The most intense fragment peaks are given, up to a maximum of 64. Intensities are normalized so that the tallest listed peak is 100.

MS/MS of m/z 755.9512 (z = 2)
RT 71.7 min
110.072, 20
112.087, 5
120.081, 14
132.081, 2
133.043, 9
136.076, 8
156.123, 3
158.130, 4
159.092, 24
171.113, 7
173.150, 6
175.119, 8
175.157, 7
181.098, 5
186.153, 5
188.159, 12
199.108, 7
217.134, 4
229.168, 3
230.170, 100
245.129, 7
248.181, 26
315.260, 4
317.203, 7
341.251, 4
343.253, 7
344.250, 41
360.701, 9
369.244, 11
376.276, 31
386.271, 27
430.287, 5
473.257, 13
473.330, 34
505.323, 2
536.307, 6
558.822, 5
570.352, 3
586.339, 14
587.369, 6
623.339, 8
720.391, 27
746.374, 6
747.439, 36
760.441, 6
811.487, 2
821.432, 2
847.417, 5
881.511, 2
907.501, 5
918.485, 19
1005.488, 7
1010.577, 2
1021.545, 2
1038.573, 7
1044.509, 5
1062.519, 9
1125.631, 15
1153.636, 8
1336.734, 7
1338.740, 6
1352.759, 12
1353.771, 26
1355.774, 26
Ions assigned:
y(1) 376.28
y(2) 473.33
y(3) 587.37
y(5) 881.51
y(7) 1125.63
b(1) 386.27
b(6) 1038.57
b(4)-NH3 760.44
b(5)-NH3 907.50
b(6)-NH3 1021.55
a(6) 1010.58
precursor-NH3++ 747.44
immonium R-NH3 112.09
immonium F 120.08
cleaved tag 230.17
Ranked matches:
- [TMT6plex]-RPFFFNPK[TMT6plex] (very high, 98%)
Share of listed intensity explained: 38%
Bond coverage: 5 of 7
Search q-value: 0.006
Source protein: Clusterin (CLU, A0ABI7ZKA1)
Position in protein: 225-232
Protein's organism: Felis catus
Neutral mass: 1509.888 Da

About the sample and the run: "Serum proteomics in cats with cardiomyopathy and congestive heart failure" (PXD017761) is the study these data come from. Source species: Felis catus. Peptides were generated by digestion with trypsin. Run on Q Exactive.